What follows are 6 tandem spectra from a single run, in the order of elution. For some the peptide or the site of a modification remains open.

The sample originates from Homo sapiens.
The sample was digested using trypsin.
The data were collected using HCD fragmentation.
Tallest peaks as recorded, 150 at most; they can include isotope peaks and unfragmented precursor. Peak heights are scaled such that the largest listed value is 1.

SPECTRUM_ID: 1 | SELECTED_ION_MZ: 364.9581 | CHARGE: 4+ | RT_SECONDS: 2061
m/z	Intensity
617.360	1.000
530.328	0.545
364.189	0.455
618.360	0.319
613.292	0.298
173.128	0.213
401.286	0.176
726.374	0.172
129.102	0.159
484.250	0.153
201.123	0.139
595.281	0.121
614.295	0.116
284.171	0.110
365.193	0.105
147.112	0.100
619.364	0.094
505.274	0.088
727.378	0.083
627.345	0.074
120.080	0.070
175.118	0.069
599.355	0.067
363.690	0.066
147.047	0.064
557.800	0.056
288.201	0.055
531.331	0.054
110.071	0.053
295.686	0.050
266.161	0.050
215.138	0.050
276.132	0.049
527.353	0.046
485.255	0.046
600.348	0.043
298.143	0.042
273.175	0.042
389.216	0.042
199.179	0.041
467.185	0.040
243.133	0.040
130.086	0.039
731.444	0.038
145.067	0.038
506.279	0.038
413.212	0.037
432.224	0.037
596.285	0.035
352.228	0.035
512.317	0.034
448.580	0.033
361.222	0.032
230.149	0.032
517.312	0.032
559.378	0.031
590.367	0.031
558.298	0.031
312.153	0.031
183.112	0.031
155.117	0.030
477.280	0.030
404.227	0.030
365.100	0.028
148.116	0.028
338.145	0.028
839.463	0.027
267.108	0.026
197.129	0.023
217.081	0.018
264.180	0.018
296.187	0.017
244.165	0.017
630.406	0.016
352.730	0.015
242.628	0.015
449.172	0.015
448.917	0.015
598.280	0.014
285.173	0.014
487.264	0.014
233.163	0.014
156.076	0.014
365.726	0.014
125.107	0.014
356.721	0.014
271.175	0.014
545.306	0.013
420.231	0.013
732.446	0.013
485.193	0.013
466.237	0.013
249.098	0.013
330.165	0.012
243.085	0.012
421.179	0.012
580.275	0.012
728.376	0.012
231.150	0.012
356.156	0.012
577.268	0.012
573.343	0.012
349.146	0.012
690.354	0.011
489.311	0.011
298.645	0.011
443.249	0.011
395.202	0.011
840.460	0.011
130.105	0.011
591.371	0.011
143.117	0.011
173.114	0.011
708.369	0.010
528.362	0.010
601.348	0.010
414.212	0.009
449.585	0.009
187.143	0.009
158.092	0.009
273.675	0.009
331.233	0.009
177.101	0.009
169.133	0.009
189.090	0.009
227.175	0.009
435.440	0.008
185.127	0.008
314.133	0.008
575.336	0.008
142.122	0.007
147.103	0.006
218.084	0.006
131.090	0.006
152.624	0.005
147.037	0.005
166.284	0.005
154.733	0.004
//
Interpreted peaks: 147.112 (y1 +K); 284.171 (y2 +H); 413.212 (y3 +E); 484.250 (y4 +A); 242.628 (y4^2); 613.292 (y5 +E); 726.374 (y6 +I); 839.463 (y7 +I); 420.231 (y7^2); 557.800 (y10^2 +AGF); 448.580 (y12^3 +TK); 215.138 (b2 +IT); 731.444 (b7); 129.102 (y1-H2O); 130.086 (y1-NH3); 266.161 (y2-H2O); 395.202 (y3-H2O); 466.237 (y4-H2O); 595.281 (y5-H2O); 298.143 (y5-H2O^2); 708.369 (y6-H2O); 197.129 (b2-H2O); 600.348 (b6-H2O); 187.143 (a2); 276.132 (int. AGF); 338.145 (int. AEH); 389.216 (int. AGFI); 404.227 (int. KAGF); 467.185 (int. EAEH); 110.071 (Imm-H); 120.080 (Imm-F); 130.105 (y1-H2O 13C); 131.090 (y1-NH3 13C); 148.116 (y1 13C); 285.173 (y2 13C); 298.645 (y5-H2O^2 13C); 414.212 (y3 13C); 448.917 (y12^3 13C); 485.255 (y4 13C); 558.298 (y10^2 13C); 596.285 (y5-H2O 13C); 601.348 (b6-H2O 13C); 614.295 (y5 13C); 727.378 (y6 13C); 728.376 (y6 13C2); 732.446 (b7 13C); 840.460 (y7 13C)
Ranking: {"ITKAGFIIEAEHK": "near certain"}
Intensity explained: 33%
Source protein: Thioredoxin domain-containing protein 3 (NME8, Q8N427)
Taxon: Homo sapiens

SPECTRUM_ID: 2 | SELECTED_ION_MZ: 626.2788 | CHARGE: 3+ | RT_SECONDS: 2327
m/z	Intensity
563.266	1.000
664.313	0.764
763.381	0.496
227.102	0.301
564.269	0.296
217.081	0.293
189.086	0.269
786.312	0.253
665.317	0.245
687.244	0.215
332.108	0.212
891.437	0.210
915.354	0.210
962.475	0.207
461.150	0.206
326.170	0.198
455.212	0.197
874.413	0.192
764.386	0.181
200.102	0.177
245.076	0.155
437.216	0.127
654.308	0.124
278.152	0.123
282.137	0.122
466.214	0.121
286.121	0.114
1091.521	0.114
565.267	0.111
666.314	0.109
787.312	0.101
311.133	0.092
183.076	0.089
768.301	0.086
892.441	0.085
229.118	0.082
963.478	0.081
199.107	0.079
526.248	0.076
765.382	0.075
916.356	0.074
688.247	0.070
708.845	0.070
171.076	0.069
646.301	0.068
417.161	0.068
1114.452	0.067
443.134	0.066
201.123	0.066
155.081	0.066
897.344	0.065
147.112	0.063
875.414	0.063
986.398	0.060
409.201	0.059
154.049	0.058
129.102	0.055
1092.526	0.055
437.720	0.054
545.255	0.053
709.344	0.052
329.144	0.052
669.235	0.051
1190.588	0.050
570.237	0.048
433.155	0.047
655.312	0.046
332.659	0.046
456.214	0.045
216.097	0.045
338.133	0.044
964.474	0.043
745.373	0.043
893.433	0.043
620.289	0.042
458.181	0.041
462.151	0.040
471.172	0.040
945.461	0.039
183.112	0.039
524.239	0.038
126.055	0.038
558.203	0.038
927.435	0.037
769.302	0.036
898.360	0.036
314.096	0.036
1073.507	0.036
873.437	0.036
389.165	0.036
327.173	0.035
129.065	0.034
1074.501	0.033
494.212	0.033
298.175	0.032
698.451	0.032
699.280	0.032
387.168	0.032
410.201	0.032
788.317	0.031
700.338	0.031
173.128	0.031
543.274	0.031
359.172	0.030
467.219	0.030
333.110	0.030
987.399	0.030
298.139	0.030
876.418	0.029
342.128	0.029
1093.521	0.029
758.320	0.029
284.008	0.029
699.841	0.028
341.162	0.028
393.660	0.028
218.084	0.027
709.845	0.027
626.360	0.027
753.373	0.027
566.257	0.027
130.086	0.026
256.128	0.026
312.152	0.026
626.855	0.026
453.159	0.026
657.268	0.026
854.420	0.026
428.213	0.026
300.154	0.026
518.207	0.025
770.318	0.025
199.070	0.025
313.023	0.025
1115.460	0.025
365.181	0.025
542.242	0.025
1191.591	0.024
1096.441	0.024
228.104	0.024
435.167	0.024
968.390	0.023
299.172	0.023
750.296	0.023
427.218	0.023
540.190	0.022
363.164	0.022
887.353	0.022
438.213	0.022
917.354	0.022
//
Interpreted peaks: 147.112 (y1 +K); 278.152 (y2 +M); 466.214 (y4 +GM); 563.266 (y5 +P); 282.137 (y5^2); 664.313 (y6 +T); 332.659 (y6^2); 763.381 (y7 +V); 891.437 (y8 +Q); 962.475 (y9 +A); 1091.521 (y10 +E); 1190.588 (y11 +V); 708.845 (y13^2 +PE); 217.081 (b2 +SE); 332.108 (b3 +D); 461.150 (b4 +Q[Deamidated]); 558.203 (b5 +P); 687.244 (b6 +E); 786.312 (b7 +V); 915.354 (b8 +E); 986.398 (b9 +A); 1114.452 (b10 +Q); 129.102 (y1-H2O); 130.086 (y1-NH3); 646.301 (y6-H2O); 745.373 (y7-H2O); 873.437 (y8-H2O); 874.413 (y8-NH3); 437.216 (y8-H2O^2); 1073.507 (y10-H2O); 699.841 (y13-H2O^2); 199.070 (b2-H2O); 314.096 (b3-H2O); 540.190 (b5-H2O); 669.235 (b6-H2O); 768.301 (b7-H2O); 897.344 (b8-H2O); 968.390 (b9-H2O); 1096.441 (b10-H2O); 189.086 (a2); 433.155 (a4); 758.320 (a7); 155.081 (int. PG); 173.128 (int. VT-CO); 183.112 (int. VT-H2O); 199.107 (int. TP); 200.102 (int. AQ); 201.123 (int. VT); 227.102 (int. Q[Deamidated]P); 229.118 (int. EV); 245.076 (int. ED); 256.128 (int. TPG); 286.121 (int. PGM); 298.175 (int. VTP); 299.172 (int. AQV); 300.154 (int. VEA); 311.133 (int. EAQ-H2O); 326.170 (int. PEV); 329.144 (int. EAQ); 342.128 (int. DQ[Deamidated]P); 387.168 (int. TPGM); 417.161 (int. PGMM); 428.213 (int. VEAQ); 455.212 (int. Q[Deamidated]PEV); 471.172 (int. EDQ[Deamidated]P); 526.248 (int. PEVEA); 654.308 (int. PEVEAQ); 218.084 (b2 13C); 228.104 (int. Q[Deamidated]P 13C); 327.173 (int. PEV 13C); 333.110 (b3 13C); 437.720 (y8-H2O^2 13C); 456.214 (int. Q[Deamidated]PEV 13C); 462.151 (b4 13C); 467.219 (y4 13C); 564.269 (y5 13C); 655.312 (int. PEVEAQ 13C); 665.317 (y6 13C); 688.247 (b6 13C); 700.338 (y13-H2O^2 13C); 709.344 (y13^2 13C); 709.845 (y13^2 13C2); 764.386 (y7 13C); 765.382 (y7 13C2); 769.302 (b7-H2O 13C); 787.312 (b7 13C); 788.317 (b7 13C2); 875.414 (y8-NH3 13C); 876.418 (y8-NH3 13C2); 892.441 (y8 13C); 916.356 (b8 13C); 917.354 (b8 13C2); 963.478 (y9 13C); 964.474 (y9 13C2); 987.399 (b9 13C); 1074.501 (y10-H2O 13C); 1092.526 (y10 13C); 1093.521 (y10 13C2); 1115.460 (b10 13C); 1191.591 (y11 13C)
Ranking: {"SEDQ[Deamidated]PEVEAQVTPGMMK": "near certain"}
Intensity explained: 85%
Source protein: Thioredoxin domain-containing protein 3 (NME8, Q8N427)
Taxon: Homo sapiens

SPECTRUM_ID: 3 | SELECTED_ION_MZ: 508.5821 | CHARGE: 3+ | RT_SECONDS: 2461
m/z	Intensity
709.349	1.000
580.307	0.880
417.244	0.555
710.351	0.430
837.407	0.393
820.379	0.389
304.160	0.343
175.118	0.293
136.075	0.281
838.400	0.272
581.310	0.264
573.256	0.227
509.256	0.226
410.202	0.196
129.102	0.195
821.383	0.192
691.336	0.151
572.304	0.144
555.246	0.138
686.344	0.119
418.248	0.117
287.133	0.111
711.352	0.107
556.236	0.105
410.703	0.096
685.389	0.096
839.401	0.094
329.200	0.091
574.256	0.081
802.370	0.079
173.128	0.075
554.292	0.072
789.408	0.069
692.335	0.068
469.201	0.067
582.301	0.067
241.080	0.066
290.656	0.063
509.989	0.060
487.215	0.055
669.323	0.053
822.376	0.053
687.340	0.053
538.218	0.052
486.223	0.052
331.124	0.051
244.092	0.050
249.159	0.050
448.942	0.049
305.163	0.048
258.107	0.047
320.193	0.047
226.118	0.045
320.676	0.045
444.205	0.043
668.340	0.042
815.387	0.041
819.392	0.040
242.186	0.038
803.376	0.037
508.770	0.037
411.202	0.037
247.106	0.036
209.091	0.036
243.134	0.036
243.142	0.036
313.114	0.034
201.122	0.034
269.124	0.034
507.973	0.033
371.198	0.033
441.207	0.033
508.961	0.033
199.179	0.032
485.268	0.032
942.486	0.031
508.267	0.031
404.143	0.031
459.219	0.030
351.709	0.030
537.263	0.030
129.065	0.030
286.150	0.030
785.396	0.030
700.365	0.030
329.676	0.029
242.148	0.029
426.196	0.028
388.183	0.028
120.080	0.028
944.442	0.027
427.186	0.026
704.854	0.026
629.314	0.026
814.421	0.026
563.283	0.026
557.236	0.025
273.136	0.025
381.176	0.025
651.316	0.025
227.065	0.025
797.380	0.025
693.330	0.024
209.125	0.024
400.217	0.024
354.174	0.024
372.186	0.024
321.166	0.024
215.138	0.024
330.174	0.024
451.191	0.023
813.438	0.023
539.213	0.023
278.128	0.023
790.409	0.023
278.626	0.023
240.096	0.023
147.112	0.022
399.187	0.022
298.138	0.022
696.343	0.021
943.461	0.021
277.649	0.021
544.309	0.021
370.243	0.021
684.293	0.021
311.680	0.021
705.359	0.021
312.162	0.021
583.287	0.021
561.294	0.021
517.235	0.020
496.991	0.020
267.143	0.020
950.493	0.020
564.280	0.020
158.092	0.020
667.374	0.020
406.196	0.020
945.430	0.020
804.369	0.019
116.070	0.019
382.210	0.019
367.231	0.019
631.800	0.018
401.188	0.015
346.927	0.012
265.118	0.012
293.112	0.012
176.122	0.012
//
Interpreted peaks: 175.118 (y1 +R); 304.160 (y2 +E); 417.244 (y3 +L); 209.125 (y3^2); 580.307 (y4 +Y); 290.656 (y4^2); 709.349 (y5 +E); 243.142 (b2 +NK); 371.198 (b3 +Q); 573.256 (b5 +DS); 287.133 (b5^2); 686.344 (b6 +L); 815.387 (b7 +Q[Deamidated]); 158.092 (y1-NH3); 286.150 (y2-H2O); 400.217 (y3-NH3); 563.283 (y4-NH3); 691.336 (y5-H2O); 820.379 (y6-H2O); 696.343 (y11-H2O^2); 226.118 (b2-NH3); 354.174 (b3-NH3); 469.201 (b4-NH3); 555.246 (b5-H2O); 556.236 (b5-NH3); 278.128 (b5-H2O^2); 669.323 (b6-NH3); 797.380 (b7-H2O); 399.187 (b7-H2O^2); 173.128 (int. SL-CO); 201.122 (int. SL); 215.138 (int. LQ[Deamidated]-CO); 243.134 (int. LQ[Deamidated]); 244.092 (int. QD); 265.118 (int. EY-CO); 293.112 (int. EY); 313.114 (int. QDS-H2O); 331.124 (int. QDS); 372.186 (int. KQD); 388.183 (int. EYL-H2O); 406.196 (int. EYL); 444.205 (int. QDSL); 459.219 (int. KQDS); 136.075 (Imm-Y); 176.122 (y1 13C); 305.163 (y2 13C); 418.248 (y3 13C); 557.236 (b5-NH3 13C); 574.256 (b5 13C); 581.310 (y4 13C); 692.335 (y5-H2O 13C); 710.351 (y5 13C); 711.352 (y5 13C2); 821.383 (y6-H2O 13C)
Ranking: {"NKQDSLQ[Deamidated]EYLER": "likely", "NKQDSLQEYLER picked at isotope +1": "long shot", "N[Deamidated]KQDSLQEYLER": "long shot"}
Source protein: Thioredoxin domain-containing protein 3 (NME8, Q8N427)
Taxon: Homo sapiens

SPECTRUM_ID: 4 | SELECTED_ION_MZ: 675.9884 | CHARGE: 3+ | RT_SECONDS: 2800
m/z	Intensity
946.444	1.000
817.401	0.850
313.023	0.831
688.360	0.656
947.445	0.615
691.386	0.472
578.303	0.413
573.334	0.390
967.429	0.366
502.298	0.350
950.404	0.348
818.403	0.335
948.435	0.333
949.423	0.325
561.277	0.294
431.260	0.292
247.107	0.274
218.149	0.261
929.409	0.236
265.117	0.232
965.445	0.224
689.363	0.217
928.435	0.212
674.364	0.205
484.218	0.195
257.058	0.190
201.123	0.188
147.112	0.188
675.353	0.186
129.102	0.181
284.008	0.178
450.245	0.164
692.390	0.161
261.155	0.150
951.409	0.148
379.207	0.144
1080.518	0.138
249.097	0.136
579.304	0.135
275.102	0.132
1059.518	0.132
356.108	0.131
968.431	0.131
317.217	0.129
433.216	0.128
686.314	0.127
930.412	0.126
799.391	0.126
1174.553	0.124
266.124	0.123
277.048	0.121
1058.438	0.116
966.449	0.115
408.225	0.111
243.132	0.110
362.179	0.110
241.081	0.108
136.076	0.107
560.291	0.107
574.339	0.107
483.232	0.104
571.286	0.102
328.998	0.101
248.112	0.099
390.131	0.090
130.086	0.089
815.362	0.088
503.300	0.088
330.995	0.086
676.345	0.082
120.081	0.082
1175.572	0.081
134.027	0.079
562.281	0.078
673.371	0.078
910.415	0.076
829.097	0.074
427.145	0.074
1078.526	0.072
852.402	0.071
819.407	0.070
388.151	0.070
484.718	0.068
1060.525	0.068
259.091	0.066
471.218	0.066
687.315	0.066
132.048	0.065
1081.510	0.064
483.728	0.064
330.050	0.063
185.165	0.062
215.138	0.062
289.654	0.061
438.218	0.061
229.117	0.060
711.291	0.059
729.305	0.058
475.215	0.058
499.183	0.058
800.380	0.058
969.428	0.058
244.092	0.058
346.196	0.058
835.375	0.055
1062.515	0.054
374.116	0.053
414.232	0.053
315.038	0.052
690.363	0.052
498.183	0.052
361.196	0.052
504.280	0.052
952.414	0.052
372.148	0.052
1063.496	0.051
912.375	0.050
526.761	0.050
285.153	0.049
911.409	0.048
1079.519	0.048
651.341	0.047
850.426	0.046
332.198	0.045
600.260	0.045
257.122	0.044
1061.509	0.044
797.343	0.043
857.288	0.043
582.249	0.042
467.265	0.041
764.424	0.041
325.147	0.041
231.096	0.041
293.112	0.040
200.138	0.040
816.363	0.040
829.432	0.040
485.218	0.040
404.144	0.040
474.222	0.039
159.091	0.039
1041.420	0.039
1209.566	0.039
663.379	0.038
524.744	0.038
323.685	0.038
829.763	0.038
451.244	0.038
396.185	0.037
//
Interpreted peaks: 147.112 (y1 +K); 218.149 (y2 +A); 317.217 (y3 +V); 431.260 (y4 +N); 502.298 (y5 +A); 573.334 (y6 +A); 688.360 (y7 +D); 817.401 (y8 +E); 946.444 (y9 +E); 1174.553 (y11 +DI); 266.124 (b2 +QH); 379.207 (b3 +L); 450.245 (b4 +A); 852.402 (b7 +Q[Deamidated]LC[Carbamidomethyl]); 967.429 (b8 +D); 484.218 (b8^2); 1080.518 (b9 +I); 129.102 (y1-H2O); 130.086 (y1-NH3); 200.138 (y2-H2O); 201.123 (y2-NH3); 414.232 (y4-NH3); 799.391 (y8-H2O); 800.380 (y8-NH3); 928.435 (y9-H2O); 249.097 (b2-NH3); 361.196 (b3-H2O); 362.179 (b3-NH3); 433.216 (b4-NH3); 561.277 (b5-H2O); 674.364 (b6-H2O); 835.375 (b7-NH3); 949.423 (b8-H2O); 950.404 (b8-NH3); 475.215 (b8-H2O^2); 215.138 (int. Q[Deamidated]L-CO); 229.117 (int. DI); 231.096 (int. EE-CO); 241.081 (int. EE-H2O); 243.132 (int. Q[Deamidated]L); 257.122 (int. AAN); 259.091 (int. EE); 285.153 (int. ANV); 356.108 (int. EED-H2O); 372.148 (int. DAAN); 374.116 (int. EED); 451.244 (b4 13C); 484.718 (b8^2 13C); 485.218 (b8^2 13C2); 503.300 (y5 13C); 562.281 (b5-H2O 13C); 574.339 (y6 13C); 689.363 (y7 13C); 690.363 (y7 13C2); 818.403 (y8 13C); 819.407 (y8 13C2); 947.445 (y9 13C); 951.409 (b8-NH3 13C); 952.414 (b8-NH3 13C2); 968.431 (b8 13C); 969.428 (b8 13C2)
Ranking: {"QHLAQ[Deamidated]LC[Carbamidomethyl]DIEEDAANVAK": "very likely"}
Intensity explained: 55%
Source protein: Thioredoxin domain-containing protein 3 (NME8, Q8N427)
Taxon: Homo sapiens

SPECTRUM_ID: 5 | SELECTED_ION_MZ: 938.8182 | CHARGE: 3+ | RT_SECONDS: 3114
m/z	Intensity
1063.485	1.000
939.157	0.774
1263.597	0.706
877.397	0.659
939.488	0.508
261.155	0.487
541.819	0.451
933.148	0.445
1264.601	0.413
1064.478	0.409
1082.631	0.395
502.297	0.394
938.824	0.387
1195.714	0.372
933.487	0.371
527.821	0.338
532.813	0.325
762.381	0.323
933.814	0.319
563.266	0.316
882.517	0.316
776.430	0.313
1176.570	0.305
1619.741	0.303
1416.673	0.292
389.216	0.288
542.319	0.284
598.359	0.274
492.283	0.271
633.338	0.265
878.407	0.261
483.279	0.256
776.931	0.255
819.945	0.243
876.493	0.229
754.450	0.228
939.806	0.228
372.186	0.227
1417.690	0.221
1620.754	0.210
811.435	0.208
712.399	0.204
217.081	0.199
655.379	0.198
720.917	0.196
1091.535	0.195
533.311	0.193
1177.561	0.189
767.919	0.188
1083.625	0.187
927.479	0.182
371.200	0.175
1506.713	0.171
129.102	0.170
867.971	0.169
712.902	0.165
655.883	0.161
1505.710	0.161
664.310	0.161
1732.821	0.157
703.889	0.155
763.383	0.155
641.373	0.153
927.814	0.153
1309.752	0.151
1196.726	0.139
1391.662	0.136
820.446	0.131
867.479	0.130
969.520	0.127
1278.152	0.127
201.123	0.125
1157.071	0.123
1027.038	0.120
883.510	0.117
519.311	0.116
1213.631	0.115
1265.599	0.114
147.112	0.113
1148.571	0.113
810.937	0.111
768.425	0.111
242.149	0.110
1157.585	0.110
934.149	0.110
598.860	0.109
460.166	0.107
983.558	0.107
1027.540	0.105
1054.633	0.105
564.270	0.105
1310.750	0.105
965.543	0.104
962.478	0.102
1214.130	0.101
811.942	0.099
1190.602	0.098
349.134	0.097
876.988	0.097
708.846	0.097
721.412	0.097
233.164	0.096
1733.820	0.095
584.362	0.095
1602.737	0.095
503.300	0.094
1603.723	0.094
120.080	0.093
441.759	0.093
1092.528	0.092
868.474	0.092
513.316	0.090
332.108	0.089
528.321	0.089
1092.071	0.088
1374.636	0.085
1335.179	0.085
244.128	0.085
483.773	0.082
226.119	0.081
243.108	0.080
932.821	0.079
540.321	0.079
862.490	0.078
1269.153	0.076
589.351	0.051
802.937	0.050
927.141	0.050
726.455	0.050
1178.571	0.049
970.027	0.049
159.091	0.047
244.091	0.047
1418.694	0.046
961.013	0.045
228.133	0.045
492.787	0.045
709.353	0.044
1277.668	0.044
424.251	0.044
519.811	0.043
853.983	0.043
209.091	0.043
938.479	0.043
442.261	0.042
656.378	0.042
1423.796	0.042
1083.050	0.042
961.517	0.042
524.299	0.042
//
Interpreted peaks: 147.112 (y1 +K); 261.155 (y2 +N); 389.216 (y3 +Q); 502.297 (y4 +L); 633.338 (y5 +M); 762.381 (y6 +E); 877.397 (y7 +D); 1063.485 (y8 +W); 1176.570 (y9 +L); 1263.597 (y10 +S); 1391.662 (y11 +Q); 1505.710 (y12 +N); 1619.741 (y13 +N); 1732.821 (y14 +I); 513.316 (b4); 641.373 (b5 +Q); 754.450 (b6 +L); 882.517 (b7 +Q); 441.759 (b7^2); 983.558 (b8 +T); 492.283 (b8^2); 1082.631 (b9 +V); 541.819 (b9^2); 1195.714 (b10 +I); 598.359 (b10^2); 1309.752 (b11 +N); 655.379 (b11^2); 1423.796 (b12 +N); 712.399 (b12^2); 776.430 (b13^2 +Q); 819.945 (b14^2 +S); 876.493 (b15^2 +L); 969.520 (b16^2 +W); 1027.038 (b17^2 +D); 1157.071 (b19^2 +EM); 1213.631 (b20^2 +L); 1277.668 (b21^2 +Q); 129.102 (y1-H2O); 244.128 (y2-NH3); 371.200 (y3-H2O); 372.186 (y3-NH3); 1374.636 (y11-NH3); 1602.737 (y13-NH3); 1335.179 (y22-NH3^2); 965.543 (b8-H2O); 483.279 (b8-H2O^2); 483.773 (b8-NH3^2); 532.813 (b9-H2O^2); 589.351 (b10-H2O^2); 703.889 (b12-NH3^2); 767.919 (b13-NH3^2); 810.937 (b14-H2O^2); 811.435 (b14-NH3^2); 867.479 (b15-H2O^2); 867.971 (b15-NH3^2); 961.013 (b16-NH3^2); 1083.050 (b18-NH3^2); 1148.571 (b19-NH3^2); 1269.153 (b21-NH3^2); 726.455 (a6); 1054.633 (a9); 932.821 (prec-H2O^3); 933.148 (prec-NH3^3); 938.824 (prec^3); 201.123 (int. TV); 228.133 (int. VQ); 242.149 (int. QL); 243.108 (int. NQ); 159.091 (Imm-W); 442.261 (b7^2 13C); 492.787 (b8^2 13C); 503.300 (y4 13C); 533.311 (b9-H2O^2 13C); 542.319 (b9^2 13C); 598.860 (b10^2 13C); 655.883 (b11^2 13C); 712.902 (b12^2 13C); 763.383 (y6 13C); 768.425 (b13-NH3^2 13C); 776.931 (b13^2 13C); 811.942 (b14-NH3^2 13C); 820.446 (b14^2 13C); 868.474 (b15-NH3^2 13C); 876.988 (b15^2 13C); 878.407 (y7 13C); 933.487 (prec-NH3^3 13C); 933.814 (prec-NH3^3 13C2); 934.149 (prec-NH3^3 13C3); 939.157 (prec^3 13C); 939.488 (prec^3 13C2); 961.517 (b16-NH3^2 13C); 970.027 (b16^2 13C); 1027.540 (b17^2 13C); 1196.726 (b10 13C); 1214.130 (b20^2 13C); 1264.601 (y10 13C); 1265.599 (y10 13C2); 1310.750 (b11 13C); 1506.713 (y12 13C); 1620.754 (y13 13C); 1733.820 (y14 13C)
Ranking: {"KREVQLQTVINNQSLWDEMLQNK": "near certain"}
Intensity explained: 77%
Source protein: Thioredoxin domain-containing protein 3 (NME8, Q8N427)
Taxon: Homo sapiens

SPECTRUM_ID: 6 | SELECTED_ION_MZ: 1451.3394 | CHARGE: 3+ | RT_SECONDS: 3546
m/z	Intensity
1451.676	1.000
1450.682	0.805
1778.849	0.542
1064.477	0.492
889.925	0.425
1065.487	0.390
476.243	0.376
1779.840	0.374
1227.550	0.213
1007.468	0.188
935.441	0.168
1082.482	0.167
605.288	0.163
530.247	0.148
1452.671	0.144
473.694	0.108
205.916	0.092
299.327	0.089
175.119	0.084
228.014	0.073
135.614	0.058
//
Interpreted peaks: 175.119 (y1 +R); 476.243 (y4 +TAE); 605.288 (y5 +E); 1007.468 (y9); 1064.477 (y10 +G); 1227.550 (y11 +Y); 1778.849 (y16); 889.925 (y16^2); 1065.487 (y10 13C); 1779.840 (y16 13C)
Ranking: {"[Acetyl]-TVEEAIEYFPESLC[Carbamidomethyl]AQFAMDSLPVNQLYGSDSLETAER": "toss-up"}